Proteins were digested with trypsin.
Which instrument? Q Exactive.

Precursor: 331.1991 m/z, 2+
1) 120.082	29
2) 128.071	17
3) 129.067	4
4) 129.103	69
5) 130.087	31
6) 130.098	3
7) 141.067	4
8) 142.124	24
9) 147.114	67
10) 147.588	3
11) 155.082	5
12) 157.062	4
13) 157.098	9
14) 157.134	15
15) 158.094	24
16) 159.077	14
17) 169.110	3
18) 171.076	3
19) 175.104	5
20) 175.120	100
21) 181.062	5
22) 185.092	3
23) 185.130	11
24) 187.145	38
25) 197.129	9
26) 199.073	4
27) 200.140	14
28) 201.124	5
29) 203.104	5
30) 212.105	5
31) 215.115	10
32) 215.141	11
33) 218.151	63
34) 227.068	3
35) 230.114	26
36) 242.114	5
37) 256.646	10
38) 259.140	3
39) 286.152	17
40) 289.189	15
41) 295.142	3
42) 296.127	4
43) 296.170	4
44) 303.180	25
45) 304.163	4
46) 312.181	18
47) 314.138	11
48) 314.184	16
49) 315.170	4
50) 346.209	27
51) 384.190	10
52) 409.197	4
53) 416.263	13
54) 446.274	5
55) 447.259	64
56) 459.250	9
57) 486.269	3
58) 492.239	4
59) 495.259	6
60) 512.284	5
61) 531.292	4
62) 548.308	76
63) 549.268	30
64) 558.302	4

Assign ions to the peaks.
129.10 y(1)-H2O, 130.09 y(1)-NH3, 147.11 y(1), 187.15 a(2), 197.13 b(2)-H2O, 200.14 y(2)-H2O, 201.12 y(2)-NH3, 212.11 internal-TGA-H2O, 215.14 b(2), 218.15 y(2), 230.11 internal-TGA, 289.19 y(3), 346.21 y(4), 447.26 y(5), 548.31 y(6)

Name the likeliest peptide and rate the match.
1. ITTGAAK [0.99]

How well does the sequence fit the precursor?
Error +4.5 ppm vs. calculated m/z 331.1976.

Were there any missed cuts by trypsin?
None.

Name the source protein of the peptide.
Phosphoenolpyruvate carboxykinase (ATP) 1 (PCK1, Q9T074), residues 26 to 32 (not unique: other genes encoding it, 2).

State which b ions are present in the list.
b2.